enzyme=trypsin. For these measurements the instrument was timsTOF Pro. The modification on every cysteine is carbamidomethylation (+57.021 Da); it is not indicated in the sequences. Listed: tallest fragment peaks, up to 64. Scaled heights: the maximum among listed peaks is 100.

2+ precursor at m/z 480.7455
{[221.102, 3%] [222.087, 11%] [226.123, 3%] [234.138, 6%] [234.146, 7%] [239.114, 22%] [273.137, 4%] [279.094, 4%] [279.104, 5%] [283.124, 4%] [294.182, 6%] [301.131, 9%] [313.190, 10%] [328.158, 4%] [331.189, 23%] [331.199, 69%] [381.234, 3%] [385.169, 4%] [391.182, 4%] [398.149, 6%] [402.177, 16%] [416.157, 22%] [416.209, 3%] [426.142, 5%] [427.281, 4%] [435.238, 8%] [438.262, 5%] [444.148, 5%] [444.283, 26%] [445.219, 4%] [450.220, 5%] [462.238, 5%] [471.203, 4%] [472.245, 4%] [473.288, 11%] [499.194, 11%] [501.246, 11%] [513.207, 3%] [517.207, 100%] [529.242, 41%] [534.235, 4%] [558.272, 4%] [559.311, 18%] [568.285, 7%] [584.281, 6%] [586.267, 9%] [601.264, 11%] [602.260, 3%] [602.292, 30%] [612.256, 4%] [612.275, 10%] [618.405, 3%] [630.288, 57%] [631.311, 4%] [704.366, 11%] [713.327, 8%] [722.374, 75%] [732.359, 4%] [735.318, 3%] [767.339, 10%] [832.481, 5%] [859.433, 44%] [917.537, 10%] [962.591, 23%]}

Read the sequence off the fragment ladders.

A neutral mass of 959.476 Da follows from the precursor at m/z 480.7455 with charge 2+.

y series (read from the C-terminus; start 19.018, water plus a proton):
y2 234.146: +215.128 = a gap (could be K + S, in either order)
y3 331.199: +97.053 = P
y4 444.283: +113.084 = L/I
y5 559.311: +115.028 = D
y6 722.374: +163.063 = Y
y7 859.433: +137.059 = H
Gap between the last y ion and the whole peptide (MH+): 101.05 = T

b ladder, read from the N-terminal end, beginning with a proton (1.007):
b2 239.114: +238.107 = a gap (could be H + T, in either order)
b3 402.177: +163.063 = Y
b4 517.207: +115.030 = D
b5 630.288: +113.081 = L/I
MH+ - H2O - last b ion: 312.19 = perhaps R + R

What the steps support is THYDLP{215.128}; they leave the rest open. I and L are not distinguished.

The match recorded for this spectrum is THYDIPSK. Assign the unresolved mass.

Gap 215.128 -> SK (215.127)
Whole peptide: calculated 959.471 Da, measured 959.476.

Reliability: 0.99
Explained peaks:
221.10 b2-H2O
234.15 y2
239.11 b2
273.14 internal-HY-CO
301.13 internal-HY
313.19 y3-H2O
331.20 y3
402.18 b3
416.16 internal-HYD
444.28 y4
499.19 b4-H2O
517.21 b4
529.24 internal-HYDI
559.31 y5
602.29 a5
612.28 b5-H2O
630.29 b5
704.37 y6-H2O
722.37 y6
859.43 y7